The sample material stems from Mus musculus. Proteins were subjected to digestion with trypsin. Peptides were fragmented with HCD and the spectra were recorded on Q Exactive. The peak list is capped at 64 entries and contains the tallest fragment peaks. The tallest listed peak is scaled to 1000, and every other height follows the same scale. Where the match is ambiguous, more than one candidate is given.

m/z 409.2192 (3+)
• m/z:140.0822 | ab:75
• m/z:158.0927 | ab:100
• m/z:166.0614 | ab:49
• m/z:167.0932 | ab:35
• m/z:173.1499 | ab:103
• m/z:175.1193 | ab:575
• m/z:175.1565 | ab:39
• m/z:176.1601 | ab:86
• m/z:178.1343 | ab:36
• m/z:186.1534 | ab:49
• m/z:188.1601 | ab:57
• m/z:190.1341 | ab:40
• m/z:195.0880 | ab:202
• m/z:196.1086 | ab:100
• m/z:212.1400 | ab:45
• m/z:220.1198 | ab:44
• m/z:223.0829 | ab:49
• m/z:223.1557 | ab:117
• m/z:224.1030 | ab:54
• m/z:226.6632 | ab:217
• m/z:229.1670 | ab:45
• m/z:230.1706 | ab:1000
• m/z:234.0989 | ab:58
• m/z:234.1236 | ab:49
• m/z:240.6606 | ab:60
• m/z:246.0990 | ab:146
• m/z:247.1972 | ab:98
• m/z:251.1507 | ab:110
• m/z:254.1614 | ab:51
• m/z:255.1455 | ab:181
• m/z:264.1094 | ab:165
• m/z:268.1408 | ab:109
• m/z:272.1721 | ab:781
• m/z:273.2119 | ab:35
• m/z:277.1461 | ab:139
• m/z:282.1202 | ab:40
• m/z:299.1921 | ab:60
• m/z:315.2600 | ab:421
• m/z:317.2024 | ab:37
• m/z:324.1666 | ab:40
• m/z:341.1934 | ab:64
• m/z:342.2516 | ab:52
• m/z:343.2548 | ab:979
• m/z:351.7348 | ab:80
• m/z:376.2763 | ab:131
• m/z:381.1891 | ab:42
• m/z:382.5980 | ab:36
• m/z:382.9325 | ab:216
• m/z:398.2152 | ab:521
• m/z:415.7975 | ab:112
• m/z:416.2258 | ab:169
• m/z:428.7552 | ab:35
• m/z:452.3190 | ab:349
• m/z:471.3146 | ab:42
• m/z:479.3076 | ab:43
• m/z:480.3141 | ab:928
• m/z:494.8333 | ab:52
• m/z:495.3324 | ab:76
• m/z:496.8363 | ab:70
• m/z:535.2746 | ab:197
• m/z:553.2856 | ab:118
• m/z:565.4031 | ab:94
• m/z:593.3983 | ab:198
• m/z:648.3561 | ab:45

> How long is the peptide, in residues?
Its length is 8 residues.

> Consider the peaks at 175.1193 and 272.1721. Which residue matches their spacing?
Gap of 97.0528 observed, consistent with residue mass 97.0528 for proline (P).

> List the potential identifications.
[TMT6plex]-LHLHGS[Phospho]PR (prob. 99%)

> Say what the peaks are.
158.0927 -> y1-NH3, 167.0932 -> internal HG-CO, 175.1193 -> y1, 195.0880 -> internal HG, 223.1557 -> internal HL-CO, 230.1706 -> intact tag, 240.6606 -> b2^2+, 251.1507 -> internal HL, 254.1614 -> y2-H2O, 255.1455 -> y2-NH3, 268.1408 -> y5-H3PO4^2+, 272.1721 -> y2, 315.2600 -> a1, 341.1934 -> y3-H3PO4, 343.2548 -> b1, 398.2152 -> y4-H3PO4, 428.7552 -> b6-H3PO4^2+, 452.3190 -> a2, 480.3141 -> b2, 535.2746 -> y5-H3PO4, 565.4031 -> a3, 593.3983 -> b3, 648.3561 -> y6-H3PO4

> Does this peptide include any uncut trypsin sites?
No.

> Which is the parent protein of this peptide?
Adhesion G protein-coupled receptor B1 (Adgrb1, Q3UHD1), residues 1284 to 1291.

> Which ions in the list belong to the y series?
y1 and y2.